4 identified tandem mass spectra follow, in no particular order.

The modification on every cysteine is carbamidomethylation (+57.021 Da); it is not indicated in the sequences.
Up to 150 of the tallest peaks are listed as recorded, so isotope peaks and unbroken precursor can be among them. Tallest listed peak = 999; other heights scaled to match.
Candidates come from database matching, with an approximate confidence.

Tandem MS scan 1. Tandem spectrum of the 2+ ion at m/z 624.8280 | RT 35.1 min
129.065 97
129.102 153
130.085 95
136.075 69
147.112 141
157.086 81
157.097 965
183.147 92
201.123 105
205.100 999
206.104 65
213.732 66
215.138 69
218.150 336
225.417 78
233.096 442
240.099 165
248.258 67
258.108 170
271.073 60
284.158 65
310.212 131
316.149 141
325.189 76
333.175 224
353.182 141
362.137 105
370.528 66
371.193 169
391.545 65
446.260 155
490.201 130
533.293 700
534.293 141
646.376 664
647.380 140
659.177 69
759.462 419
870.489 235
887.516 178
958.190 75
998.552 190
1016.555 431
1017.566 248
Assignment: TMEQLISLDAK (0.99)
Mods: none
Bond coverage: 9 of 10
Measured neutral mass: 1247.641 Da
Peaks accounted for: 129.102 -> y1-H2O; 130.085 -> y1-NH3; 147.112 -> y1; 201.123 -> y2-NH3; 205.100 -> a2; 206.104 -> a2 M+1; 218.150 -> y2; 233.096 -> b2; 240.099 -> internal-EQ-H2O; 258.108 -> internal-EQ; 316.149 -> y3-NH3; 333.175 -> y3; 353.182 -> internal-EQL-H2O; 362.137 -> b3; 371.193 -> internal-EQL; 446.260 -> y4; 490.201 -> b4; 533.293 -> y5; 534.293 -> y5 M+1; 646.376 -> y6; 647.380 -> y6 M+1; 759.462 -> y7; 870.489 -> y8-NH3; 887.516 -> y8; 998.552 -> y9-H2O; 1016.555 -> y9; 1017.566 -> y9 M+1

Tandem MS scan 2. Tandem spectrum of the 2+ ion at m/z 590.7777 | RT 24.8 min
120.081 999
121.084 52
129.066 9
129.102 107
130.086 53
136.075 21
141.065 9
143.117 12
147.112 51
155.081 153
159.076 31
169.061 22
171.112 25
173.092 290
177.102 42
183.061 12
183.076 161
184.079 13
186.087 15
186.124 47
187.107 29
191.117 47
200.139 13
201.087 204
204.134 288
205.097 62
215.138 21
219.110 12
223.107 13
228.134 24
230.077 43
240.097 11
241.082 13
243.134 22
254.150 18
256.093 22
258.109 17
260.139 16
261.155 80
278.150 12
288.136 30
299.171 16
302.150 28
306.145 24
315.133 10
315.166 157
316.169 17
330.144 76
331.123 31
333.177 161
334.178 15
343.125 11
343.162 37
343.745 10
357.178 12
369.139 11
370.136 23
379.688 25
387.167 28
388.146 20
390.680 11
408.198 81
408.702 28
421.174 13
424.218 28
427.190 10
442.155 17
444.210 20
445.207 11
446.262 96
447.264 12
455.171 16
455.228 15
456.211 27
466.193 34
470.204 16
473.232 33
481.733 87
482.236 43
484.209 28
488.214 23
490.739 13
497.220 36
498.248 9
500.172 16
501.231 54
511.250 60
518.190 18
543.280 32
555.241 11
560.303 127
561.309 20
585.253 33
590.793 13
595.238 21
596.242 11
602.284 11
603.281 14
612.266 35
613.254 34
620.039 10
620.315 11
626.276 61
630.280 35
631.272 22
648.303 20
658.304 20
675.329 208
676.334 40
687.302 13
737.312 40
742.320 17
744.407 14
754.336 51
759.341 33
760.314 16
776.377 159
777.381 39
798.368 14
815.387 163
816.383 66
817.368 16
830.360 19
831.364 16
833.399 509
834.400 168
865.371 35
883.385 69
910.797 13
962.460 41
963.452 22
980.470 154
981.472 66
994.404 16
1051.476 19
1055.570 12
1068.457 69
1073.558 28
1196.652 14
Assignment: EAFGTDNLEGK (0.99)
Mods: none
Bond coverage: 9 of 10
Measured neutral mass: 1179.541 Da
Peaks accounted for: 120.081 -> imm F; 121.084 -> imm F M+1; 129.102 -> y1-H2O; 130.086 -> y1-NH3; 141.065 -> internal-GT-H2O; 147.112 -> y1; 159.076 -> internal-GT; 173.092 -> a2; 177.102 -> internal-FG-CO; 183.076 -> b2-H2O; 184.079 -> b2-H2O M+1; 186.124 -> y2-H2O; 187.107 -> y2-NH3; 191.117 -> internal-AF-CO; 200.139 -> internal-NL-CO; 201.087 -> b2; 204.134 -> y2; 205.097 -> internal-FG; 215.138 -> internal-LE-CO; 219.110 -> internal-AF; 228.134 -> internal-NL; 230.077 -> internal-DN; 243.134 -> internal-LE; 288.136 -> internal-FGT-H2O; 306.145 -> internal-FGT; 315.166 -> y3-H2O; 316.169 -> y3-H2O M+1; 330.144 -> b3-H2O; 331.123 -> internal-TDN; 333.177 -> y3; 334.178 -> y3 M+1; 343.162 -> internal-DNL; 357.178 -> internal-NLE; 379.688 -> y7-H2O++; 387.167 -> b4-H2O; 388.146 -> internal-GTDN; 408.198 -> y8-H2O++; 408.702 -> y8-H2O++ M+1; 421.174 -> internal-FGTD; 444.210 -> internal-TDNL; 446.262 -> y4; 447.264 -> y4 M+1; 481.733 -> y9-H2O++; 482.236 -> y9-H2O++ M+1; 488.214 -> b5-H2O; 490.739 -> y9++; 543.280 -> y5-NH3; 560.303 -> y5; 561.309 -> y5 M+1; 658.304 -> y6-NH3; 675.329 -> y6; 676.334 -> y6 M+1; 776.377 -> y7; 777.381 -> y7 M+1; 815.387 -> y8-H2O; 816.383 -> y8-H2O M+1; 830.360 -> b8-H2O; 831.364 -> b8-H2O M+1; 833.399 -> y8; 834.400 -> y8 M+1; 962.460 -> y9-H2O; 980.470 -> y9; 981.472 -> y9 M+1

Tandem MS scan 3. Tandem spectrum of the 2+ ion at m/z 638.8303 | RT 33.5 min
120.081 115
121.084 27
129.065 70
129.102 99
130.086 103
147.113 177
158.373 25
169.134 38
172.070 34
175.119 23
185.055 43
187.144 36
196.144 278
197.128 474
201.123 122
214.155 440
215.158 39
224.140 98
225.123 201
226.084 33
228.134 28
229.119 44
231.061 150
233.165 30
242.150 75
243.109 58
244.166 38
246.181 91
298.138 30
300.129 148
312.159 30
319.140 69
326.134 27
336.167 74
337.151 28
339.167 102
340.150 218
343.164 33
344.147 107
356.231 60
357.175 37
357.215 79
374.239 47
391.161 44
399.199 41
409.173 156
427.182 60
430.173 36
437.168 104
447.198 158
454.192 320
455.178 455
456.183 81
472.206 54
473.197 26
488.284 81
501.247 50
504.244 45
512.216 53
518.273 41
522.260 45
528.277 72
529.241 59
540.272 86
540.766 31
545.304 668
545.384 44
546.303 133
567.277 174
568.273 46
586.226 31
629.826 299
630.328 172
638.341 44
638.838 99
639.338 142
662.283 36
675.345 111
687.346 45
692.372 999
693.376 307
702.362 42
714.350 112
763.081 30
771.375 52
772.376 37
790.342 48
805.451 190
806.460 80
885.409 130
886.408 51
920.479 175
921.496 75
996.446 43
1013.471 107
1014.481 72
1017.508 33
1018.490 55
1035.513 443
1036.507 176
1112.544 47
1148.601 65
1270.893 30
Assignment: QLDDIFGNQVK (0.99)
Mods: none
Bond coverage: 10 of 10
Measured neutral mass: 1275.646 Da
Peaks accounted for: 120.081 -> imm F; 121.084 -> imm F M+1; 129.102 -> y1-H2O; 130.086 -> y1-NH3; 147.113 -> y1; 172.070 -> internal-GN; 201.123 -> internal-LD-CO; 214.155 -> a2; 215.158 -> a2 M+1; 224.140 -> b2-H2O; 225.123 -> b2-NH3; 228.134 -> internal-QV; 229.119 -> internal-LD; 231.061 -> internal-DD; 242.150 -> b2; 243.109 -> internal-NQ; 246.181 -> y2; 300.129 -> internal-GNQ; 319.140 -> internal-FGN; 339.167 -> b3-H2O; 340.150 -> b3-NH3; 344.147 -> internal-LDD; 356.231 -> y3-H2O; 357.175 -> b3; 357.215 -> y3-NH3; 374.239 -> y3; 399.199 -> internal-GNQV; 447.198 -> internal-FGNQ; 454.192 -> b4-H2O; 455.178 -> b4-NH3; 456.183 -> b4-NH3 M+1; 472.206 -> b4; 488.284 -> y4; 528.277 -> y5-NH3; 545.304 -> y5; 546.303 -> y5 M+1; 567.277 -> b5-H2O; 629.826 -> p-H2O++; 630.328 -> p-H2O++ M+1; 675.345 -> y6-NH3; 692.372 -> y6; 693.376 -> y6 M+1; 714.350 -> b6-H2O; 771.375 -> b7-H2O; 772.376 -> b7-H2O M+1; 805.451 -> y7; 806.460 -> y7 M+1; 885.409 -> b8-H2O; 886.408 -> b8-H2O M+1; 920.479 -> y8; 1013.471 -> b9-H2O; 1014.481 -> b9-H2O M+1; 1017.508 -> y9-H2O; 1018.490 -> y9-NH3; 1035.513 -> y9; 1036.507 -> y9 M+1; 1112.544 -> b10-H2O; 1148.601 -> y10

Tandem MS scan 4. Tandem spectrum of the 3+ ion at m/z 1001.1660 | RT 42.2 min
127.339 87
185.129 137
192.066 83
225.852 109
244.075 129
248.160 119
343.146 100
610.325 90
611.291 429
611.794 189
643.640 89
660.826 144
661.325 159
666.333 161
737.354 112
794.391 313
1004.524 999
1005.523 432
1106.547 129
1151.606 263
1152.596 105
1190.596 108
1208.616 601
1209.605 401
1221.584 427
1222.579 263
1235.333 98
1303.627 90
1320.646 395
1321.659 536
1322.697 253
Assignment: LAAEELAGHDVDVCTVIGFPLGASTTETK (0.90)
Mods: only the fixed ones
Bond coverage: 10 of 28
Measured neutral mass: 3000.476 Da
Peaks accounted for: 185.129 -> b2; 248.160 -> y2; 611.291 -> b12++; 611.794 -> b12++ M+1; 660.826 -> b13++; 661.325 -> b13++ M+1; 666.333 -> y6; 794.391 -> y8; 1004.524 -> y10; 1005.523 -> y10 M+1; 1106.547 -> b11; 1151.606 -> y11; 1190.596 -> y12-H2O; 1208.616 -> y12; 1221.584 -> b12; 1222.579 -> b12 M+1; 1320.646 -> b13; 1321.659 -> b13 M+1

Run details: The protease here was trypsin. Mass spectrometer Q Exactive HF, fragmentation HCD.